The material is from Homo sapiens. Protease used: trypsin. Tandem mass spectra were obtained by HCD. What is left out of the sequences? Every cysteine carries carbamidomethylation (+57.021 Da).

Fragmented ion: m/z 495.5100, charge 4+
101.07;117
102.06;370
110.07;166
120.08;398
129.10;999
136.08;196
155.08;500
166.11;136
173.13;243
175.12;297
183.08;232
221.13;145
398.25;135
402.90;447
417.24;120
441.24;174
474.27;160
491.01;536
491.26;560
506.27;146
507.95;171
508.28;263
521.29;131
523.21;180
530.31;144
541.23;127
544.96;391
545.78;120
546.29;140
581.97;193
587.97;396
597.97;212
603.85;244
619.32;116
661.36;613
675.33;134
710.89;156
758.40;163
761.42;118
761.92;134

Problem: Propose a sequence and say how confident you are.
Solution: QAEETVDFKKKEELER
Confidence: confident, 99%

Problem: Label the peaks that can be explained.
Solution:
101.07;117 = a1
102.06;370 = E immonium
110.07;166 = ?
120.08;398 = F immonium
129.10;999 = ?
136.08;196 = ?
155.08;500 = ?
166.11;136 = ?
173.13;243 = ?
175.12;297 = y1
183.08;232 = b2-NH3
221.13;145 = ?
398.25;135 = ?
402.90;447 = y9^3
417.24;120 = y3
441.24;174 = y10^3
474.27;160 = y11^3
491.01;536 = p-H2O^4
491.26;560 = p-NH3^4
506.27;146 = ?
507.95;171 = y12^3
508.28;263 = y12^3 isotope
521.29;131 = ?
523.21;180 = ?
530.31;144 = y8^2
541.23;127 = b5-H2O
544.96;391 = ?
545.78;120 = ?
546.29;140 = y4
581.97;193 = ?
587.97;396 = ?
597.97;212 = ?
603.85;244 = y9^2
619.32;116 = ?
661.36;613 = y10^2
675.33;134 = y5
710.89;156 = y11^2
758.40;163 = ?
761.42;118 = y12^2
761.92;134 = y12^2 isotope